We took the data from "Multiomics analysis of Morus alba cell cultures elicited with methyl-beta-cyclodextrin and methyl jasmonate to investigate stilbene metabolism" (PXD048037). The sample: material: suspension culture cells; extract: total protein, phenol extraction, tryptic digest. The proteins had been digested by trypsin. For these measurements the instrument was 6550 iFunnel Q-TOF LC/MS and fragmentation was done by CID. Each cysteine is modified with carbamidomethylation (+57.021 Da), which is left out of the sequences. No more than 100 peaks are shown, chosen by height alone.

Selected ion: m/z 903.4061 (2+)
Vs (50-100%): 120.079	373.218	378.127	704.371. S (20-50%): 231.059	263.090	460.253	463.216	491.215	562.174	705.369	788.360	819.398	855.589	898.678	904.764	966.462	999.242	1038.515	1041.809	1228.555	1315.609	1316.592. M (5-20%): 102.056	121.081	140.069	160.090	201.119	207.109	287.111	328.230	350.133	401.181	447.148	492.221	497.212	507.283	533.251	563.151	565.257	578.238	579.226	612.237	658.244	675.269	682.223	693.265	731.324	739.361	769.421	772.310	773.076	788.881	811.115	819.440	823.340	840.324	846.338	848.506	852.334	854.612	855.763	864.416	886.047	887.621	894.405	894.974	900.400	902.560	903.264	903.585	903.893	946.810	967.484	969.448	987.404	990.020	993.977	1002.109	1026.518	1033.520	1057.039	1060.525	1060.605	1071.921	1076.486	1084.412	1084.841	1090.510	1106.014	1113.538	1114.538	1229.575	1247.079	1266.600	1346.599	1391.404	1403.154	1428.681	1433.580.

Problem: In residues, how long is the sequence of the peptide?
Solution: Residues: 15.

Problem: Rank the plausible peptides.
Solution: DDFLSDFFDPFSPTR
Chance of being right: 99%

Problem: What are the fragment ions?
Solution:
m/z 373.218: y3
m/z 704.371: y6
m/z 378.127: b3
m/z 120.079: imm(F)
m/z 966.462: y8
m/z 1315.609: y11
m/z 460.253: y4
m/z 819.398: y7
m/z 463.216: a4
m/z 788.360: y13++
m/z 1228.555: y10
m/z 231.059: b2
m/z 491.215: b4
m/z 705.369: y6 13C
m/z 1113.538: y9
m/z 894.405: precursor-H2O++
m/z 578.238: b5
m/z 693.265: b6
m/z 1084.412: b9-H2O
m/z 675.269: b6-H2O
m/z 840.324: b7
m/z 987.404: b8
m/z 1428.681: y12
m/z 492.221: b4 13C
m/z 121.081: imm(F) 13C
m/z 1114.538: y9 13C
m/z 350.133: a3
m/z 1433.580: b12